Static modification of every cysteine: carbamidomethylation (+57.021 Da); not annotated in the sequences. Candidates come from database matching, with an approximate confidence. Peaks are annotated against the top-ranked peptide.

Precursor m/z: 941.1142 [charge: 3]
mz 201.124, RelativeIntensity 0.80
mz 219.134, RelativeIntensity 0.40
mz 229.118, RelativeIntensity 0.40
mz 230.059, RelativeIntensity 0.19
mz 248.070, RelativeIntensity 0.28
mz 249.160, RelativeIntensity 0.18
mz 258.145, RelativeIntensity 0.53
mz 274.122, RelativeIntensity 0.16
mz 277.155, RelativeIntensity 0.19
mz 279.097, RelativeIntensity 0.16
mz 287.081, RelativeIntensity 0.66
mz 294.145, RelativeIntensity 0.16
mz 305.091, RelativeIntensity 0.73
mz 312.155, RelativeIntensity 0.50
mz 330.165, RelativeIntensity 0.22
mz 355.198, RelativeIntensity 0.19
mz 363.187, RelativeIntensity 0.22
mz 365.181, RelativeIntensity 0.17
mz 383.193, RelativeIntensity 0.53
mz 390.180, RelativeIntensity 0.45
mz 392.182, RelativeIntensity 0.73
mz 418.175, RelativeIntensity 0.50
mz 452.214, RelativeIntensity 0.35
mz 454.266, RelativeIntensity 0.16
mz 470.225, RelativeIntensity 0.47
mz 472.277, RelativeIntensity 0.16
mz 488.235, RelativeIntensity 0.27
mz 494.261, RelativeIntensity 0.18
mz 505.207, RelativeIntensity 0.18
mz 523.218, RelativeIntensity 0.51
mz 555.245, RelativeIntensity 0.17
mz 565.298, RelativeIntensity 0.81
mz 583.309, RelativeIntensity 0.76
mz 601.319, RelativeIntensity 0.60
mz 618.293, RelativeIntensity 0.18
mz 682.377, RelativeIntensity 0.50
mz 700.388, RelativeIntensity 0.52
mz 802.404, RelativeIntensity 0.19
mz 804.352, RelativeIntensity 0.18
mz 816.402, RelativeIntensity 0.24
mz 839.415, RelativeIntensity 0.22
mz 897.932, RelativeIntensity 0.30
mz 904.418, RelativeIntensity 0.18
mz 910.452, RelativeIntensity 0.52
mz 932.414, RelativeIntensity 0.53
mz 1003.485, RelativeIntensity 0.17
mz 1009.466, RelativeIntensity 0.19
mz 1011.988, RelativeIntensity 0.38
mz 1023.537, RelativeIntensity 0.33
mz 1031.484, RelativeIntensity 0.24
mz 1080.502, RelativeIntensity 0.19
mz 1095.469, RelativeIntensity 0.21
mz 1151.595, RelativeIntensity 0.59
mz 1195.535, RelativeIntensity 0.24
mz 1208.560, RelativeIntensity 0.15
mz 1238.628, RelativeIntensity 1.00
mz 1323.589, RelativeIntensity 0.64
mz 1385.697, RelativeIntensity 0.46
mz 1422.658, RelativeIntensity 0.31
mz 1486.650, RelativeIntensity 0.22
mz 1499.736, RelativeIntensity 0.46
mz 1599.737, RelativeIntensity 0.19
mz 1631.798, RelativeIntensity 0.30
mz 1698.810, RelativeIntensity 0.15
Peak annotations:
mz,ion
219.134,y2
363.187,y4
523.218,y5
904.418,y16²⁺
229.118,b2
330.165,b3
488.235,b5
601.319,b6
700.388,b7
1631.798,b17
816.402,b17²⁺
897.932,b18²⁺
1011.988,b20²⁺
258.145,y3-H2O
505.207,y5-H2O
618.293,y6-H2O
1009.466,y9-H2O
312.155,b3-H2O
383.193,b4-H2O
470.225,b5-H2O
583.309,b6-H2O
682.377,b7-H2O
201.124,a2
230.059,int CS-H2O
248.070,int CS
249.160,int YL-CO
274.122,int IC
277.155,int YL
279.097,int DY
287.081,int CSG-H2O
305.091,int CSG
392.182,int YLD
418.175,int ICSG
555.245,int YLDY
ID: EVTASLVGADAGKEM(ox)GVYLDYICSGLS, 0.90
PTMs: oxidation on M15; Elemental formula: C121H193N29O44S2; Monoisotopic mass: 2820.3198 Da; Mass error: +0.4 ppm; Bond coverage: 12 of 26; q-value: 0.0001; Species: Synechocystis sp.; Measured neutral mass: 2820.321 Da
Likely co-fragmented peptide: LAAQNFSGAIADFTESIK/2 at m/z 941.98, with y7 839.415, y8 910.452, y9 1023.537, y11 1151.595, y12 1238.628, y13 1385.697, y14 1499.736

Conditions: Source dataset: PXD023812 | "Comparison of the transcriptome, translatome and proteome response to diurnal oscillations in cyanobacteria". Sampled organism(s): Synechocystis sp. PCC 6803 substr. GT-I. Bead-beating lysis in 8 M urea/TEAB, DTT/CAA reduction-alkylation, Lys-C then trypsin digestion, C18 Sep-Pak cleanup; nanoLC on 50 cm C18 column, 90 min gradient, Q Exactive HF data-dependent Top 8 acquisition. Sample conditions: strain: PCC 6803 substrain GT-I; material: cells; medium: BG-11; setting: turbidostat photobioreactor, artificial day-night light regime, 7% CO2. Digest: trypsin. Peptides were fragmented with HCD and the spectra were recorded on Q Exactive HF.